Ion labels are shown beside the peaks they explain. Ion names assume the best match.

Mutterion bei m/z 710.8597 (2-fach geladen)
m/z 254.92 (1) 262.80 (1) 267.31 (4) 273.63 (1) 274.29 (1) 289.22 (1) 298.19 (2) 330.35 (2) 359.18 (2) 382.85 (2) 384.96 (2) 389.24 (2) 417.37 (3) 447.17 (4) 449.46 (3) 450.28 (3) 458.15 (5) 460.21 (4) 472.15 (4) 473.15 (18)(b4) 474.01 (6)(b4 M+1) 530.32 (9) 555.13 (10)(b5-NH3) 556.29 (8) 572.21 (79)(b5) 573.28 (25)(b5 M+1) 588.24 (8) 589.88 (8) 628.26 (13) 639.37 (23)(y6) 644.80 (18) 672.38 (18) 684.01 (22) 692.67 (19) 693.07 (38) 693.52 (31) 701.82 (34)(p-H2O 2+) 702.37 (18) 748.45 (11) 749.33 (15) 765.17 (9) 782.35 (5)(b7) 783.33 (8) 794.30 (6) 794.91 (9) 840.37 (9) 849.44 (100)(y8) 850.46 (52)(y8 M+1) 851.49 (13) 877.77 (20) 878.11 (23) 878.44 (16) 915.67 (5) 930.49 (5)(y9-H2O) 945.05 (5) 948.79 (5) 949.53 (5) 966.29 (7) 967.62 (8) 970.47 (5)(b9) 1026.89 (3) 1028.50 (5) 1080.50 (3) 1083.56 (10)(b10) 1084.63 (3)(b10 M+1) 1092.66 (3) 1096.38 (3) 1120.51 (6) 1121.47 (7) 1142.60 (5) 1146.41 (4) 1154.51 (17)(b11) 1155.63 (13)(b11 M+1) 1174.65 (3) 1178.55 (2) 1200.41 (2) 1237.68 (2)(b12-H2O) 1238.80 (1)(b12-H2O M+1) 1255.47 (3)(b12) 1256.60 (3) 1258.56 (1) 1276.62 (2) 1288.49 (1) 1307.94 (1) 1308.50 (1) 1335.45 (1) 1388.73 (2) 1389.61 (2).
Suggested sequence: NDGWVPISTIATF
Posterior probability: 99%
Modified residues: none
Formula: C66H97N15O20
Monoisotopic mass: 1419.7034 Da
Precursor mass error: +1.0 ppm
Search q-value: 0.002
Protein: La protein homolog (LHP1, P33399)
Position in protein: 59-71
Taxon: Saccharomyces cerevisiae
Cleavage: one end was not made by the enzyme
Residues whose order the peaks leave open: N1-W4, P6-I7, S8-T9

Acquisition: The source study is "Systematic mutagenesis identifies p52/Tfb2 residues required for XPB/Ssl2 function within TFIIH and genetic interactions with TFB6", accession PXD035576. Sampled organism(s): Saccharomyces cerevisiae. Sample details: material: Rad3-protein A immunoprecipitate (TFIIH) from whole-cell extract; medium: CSM minus leucine; extract: IgG pull-down, TEV elution, trypsin digest. Cleavage enzyme: trypsin. Instrument: Orbitrap Eclipse. Low-resolution MS/MS; allow 0.5 m/z on fragment masses.